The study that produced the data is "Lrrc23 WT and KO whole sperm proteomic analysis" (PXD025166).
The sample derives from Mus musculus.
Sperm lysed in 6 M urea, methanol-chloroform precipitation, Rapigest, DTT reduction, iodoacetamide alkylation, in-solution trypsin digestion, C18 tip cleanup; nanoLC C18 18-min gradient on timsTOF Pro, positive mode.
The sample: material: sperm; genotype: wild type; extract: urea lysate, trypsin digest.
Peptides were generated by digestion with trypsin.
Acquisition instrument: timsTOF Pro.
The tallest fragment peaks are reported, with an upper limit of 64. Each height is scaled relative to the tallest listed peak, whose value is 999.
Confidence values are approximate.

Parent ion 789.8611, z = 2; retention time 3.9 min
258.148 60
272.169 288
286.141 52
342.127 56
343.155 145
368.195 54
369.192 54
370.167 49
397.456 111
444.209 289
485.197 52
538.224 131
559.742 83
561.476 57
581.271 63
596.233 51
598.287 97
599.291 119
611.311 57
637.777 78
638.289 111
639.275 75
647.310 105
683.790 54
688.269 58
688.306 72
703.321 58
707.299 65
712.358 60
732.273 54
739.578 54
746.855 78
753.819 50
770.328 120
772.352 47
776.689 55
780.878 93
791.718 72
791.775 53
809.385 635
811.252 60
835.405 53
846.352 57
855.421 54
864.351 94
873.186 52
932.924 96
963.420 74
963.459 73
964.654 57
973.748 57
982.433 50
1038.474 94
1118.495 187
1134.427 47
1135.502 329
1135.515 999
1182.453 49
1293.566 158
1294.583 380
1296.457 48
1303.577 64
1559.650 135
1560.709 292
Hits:
1. (+57.02)-VEGTPNDPNPNDPR [moderate]
Neutral mass: 1577.708 Da
Peak labels: 258.15: a2, 272.17: y2, 286.14: b2, 343.16: b3, 369.19: y3-H2O, 370.17: y3-NH3, 444.21: b4, 538.22: internal PNDPN, 559.74: y10-NH3^2+, 581.27: y5-NH3, 598.29: y5, 638.29: b6-NH3, 770.33: b7, 809.39: y7, 963.42: b9-H2O, 1038.47: y9, 1118.50: y10-NH3, 1135.52: y10, 1293.57: y12